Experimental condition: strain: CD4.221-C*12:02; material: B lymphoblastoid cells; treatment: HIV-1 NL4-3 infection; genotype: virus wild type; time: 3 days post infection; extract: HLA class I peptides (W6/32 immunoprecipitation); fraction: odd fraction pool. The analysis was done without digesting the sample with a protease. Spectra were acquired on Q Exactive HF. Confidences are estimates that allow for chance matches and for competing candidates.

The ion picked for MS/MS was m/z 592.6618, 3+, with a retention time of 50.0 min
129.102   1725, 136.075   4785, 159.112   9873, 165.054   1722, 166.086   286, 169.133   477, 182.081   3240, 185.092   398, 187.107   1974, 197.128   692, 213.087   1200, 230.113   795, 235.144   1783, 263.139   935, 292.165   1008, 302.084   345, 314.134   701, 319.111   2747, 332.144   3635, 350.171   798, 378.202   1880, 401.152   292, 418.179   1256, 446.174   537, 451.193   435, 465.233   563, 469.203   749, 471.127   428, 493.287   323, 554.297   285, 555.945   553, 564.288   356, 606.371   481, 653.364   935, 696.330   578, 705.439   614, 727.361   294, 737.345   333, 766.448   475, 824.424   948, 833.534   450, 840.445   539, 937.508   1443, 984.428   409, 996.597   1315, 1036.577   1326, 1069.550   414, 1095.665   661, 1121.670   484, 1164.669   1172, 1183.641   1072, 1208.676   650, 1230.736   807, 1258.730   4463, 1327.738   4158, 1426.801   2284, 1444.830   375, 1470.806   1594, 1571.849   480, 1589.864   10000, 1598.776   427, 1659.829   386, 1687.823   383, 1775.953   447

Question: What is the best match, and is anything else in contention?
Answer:
- SVYVYKVLKQVHPDT [confident, 99%]

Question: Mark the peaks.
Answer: 1589.864 -> y13; 159.112 -> a2; 136.075 -> immonium Y; 1327.738 -> y11; 332.144 -> y3; 1426.801 -> y12; 187.107 -> b2; 235.144 -> internal-VY-CO; 937.508 -> y8; 1036.577 -> y9; 213.087 -> internal-PD; 1164.669 -> y10; 292.165 -> internal-YK; 824.424 -> y7; 263.139 -> internal-VY; 350.171 -> b3; 469.203 -> y4; 314.134 -> y3-H2O; 696.330 -> y6; 1571.849 -> y13-H2O; 451.193 -> y4-H2O; 185.092 -> internal-PD-CO; 1444.830 -> b12; 493.287 -> internal-KQVH; 554.297 -> internal-YVYK

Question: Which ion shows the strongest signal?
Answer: You are looking at y13 at m/z 1589.864, which corresponds to the last 13 residues (YVYKVLKQVHPDT), charge 1+.